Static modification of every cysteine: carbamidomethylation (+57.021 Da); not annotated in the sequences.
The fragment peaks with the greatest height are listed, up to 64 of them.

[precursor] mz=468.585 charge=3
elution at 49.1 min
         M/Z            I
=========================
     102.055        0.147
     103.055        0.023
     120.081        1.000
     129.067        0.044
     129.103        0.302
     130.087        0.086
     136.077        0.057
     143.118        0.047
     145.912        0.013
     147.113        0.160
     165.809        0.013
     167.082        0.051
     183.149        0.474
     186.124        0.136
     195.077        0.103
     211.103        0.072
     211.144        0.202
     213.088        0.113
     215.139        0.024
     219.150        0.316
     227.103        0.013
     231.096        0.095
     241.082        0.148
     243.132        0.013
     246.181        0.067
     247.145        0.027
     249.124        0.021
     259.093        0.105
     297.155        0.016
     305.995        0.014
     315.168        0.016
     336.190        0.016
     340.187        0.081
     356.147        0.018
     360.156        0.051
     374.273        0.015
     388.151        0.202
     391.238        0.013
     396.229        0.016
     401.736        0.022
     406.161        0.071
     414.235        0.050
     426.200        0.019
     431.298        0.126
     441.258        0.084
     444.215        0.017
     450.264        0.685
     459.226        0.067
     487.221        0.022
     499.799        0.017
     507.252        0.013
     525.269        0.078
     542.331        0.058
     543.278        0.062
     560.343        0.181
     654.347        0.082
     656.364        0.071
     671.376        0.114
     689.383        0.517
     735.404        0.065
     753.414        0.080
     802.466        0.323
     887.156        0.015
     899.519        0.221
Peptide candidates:
  EEFVPLEEGKVK | 99%
Modifications: none
Chemical formula: C64H102N14O21
Monoisotopic mass: 1402.7344 Da
From protein: Cysteine--tRNA ligase (cysS, Q18CD5)
Location: 12-23
Observed mass: 1402.733 Da
Order not shown by the fragments: none
Assignments:
* 102.055 = a1
* 120.081 = imm F
* 129.103 = y1-H2O
* 130.087 = y1-NH3
* 147.113 = y1
* 183.149 = int PL-CO
* 186.124 = int GK
* 211.144 = int PL
* 215.139 = int LE-CO
* 219.150 = int FV-CO
* 231.096 = a2
* 241.082 = b2-H2O
* 243.132 = int LE
* 246.181 = y2
* 247.145 = int FV
* 259.093 = b2
* 297.155 = int EGK-H2O
* 315.168 = int EGK
* 336.190 = y6-H2O 2+
* 340.187 = int PLE
* 374.273 = y3
* 388.151 = b3-H2O
* 401.736 = y7 2+
* 406.161 = b3
* 414.235 = int EGKV
* 431.298 = y4
* 441.258 = y8-H2O 2+
* 450.264 = y8 2+
* 487.221 = b4-H2O
* 499.799 = y9 2+
* 542.331 = y5-H2O
* 560.343 = y5
* 654.347 = int PLEEGK
* 671.376 = y6-H2O
* 689.383 = y6
* 802.466 = y7
* 899.519 = y8

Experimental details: Species of origin: Clostridioides difficile 630. The sample: strain: 630; material: spores; extract: total spore proteins, urea 8 M. The protein sample was treated with trypsin for digestion. Fragmentation was carried out by HCD, with Q Exactive HF as the instrument.